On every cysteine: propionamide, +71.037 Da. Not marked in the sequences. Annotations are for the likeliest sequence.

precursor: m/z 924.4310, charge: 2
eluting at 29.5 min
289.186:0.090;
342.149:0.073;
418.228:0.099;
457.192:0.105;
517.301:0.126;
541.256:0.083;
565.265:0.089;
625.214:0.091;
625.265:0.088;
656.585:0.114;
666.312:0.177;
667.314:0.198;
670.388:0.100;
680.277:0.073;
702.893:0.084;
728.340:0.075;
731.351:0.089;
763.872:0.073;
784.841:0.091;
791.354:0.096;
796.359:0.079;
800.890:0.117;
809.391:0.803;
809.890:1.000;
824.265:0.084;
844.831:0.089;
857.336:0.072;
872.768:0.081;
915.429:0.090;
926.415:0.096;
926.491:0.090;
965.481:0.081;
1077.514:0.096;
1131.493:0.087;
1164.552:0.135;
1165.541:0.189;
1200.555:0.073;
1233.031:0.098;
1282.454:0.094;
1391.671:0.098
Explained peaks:
289.186  y3 +AAK
418.228  y4 +E
517.301  y5 +V
1077.514  y11
1164.552  y12 +S
1391.671  y14 +NL
809.391  y16^2+ +PE
457.192  b4
666.312  b6-H2O
915.429  precursor-H2O^2+
809.890  y16^2+ isotope
Leading candidate: ETPENLSNGTSSNVEAAK - 90%
PTMs: none; Formula: C74H122N22O33; Cleavages seen: 7 of 17; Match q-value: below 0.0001; Protein match: PH and SEC7 domain-containing protein 3 (PSD3, Q9NYI0); Position in protein: 569-586; Protein's organism: Homo sapiens; Observed mass: 1846.847 Da; Residues whose order the peaks leave open: E1-T2, P3-E4, N5-L6, N8-N13, A16-K18

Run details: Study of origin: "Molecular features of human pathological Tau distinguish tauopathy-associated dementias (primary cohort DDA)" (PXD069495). Source organism: Homo sapiens. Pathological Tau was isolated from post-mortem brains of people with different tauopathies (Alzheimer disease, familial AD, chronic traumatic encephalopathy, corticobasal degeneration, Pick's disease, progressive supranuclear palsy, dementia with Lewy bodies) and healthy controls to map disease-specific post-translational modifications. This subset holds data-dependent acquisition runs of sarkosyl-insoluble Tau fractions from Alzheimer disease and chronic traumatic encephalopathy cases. The sample: material: cerebral cortex; clinical group: chronic traumatic encephalopathy; extract: sarkosyl-insoluble fraction. The enzyme used for digestion was trypsin. Mass spectrometer: timsTOF Pro.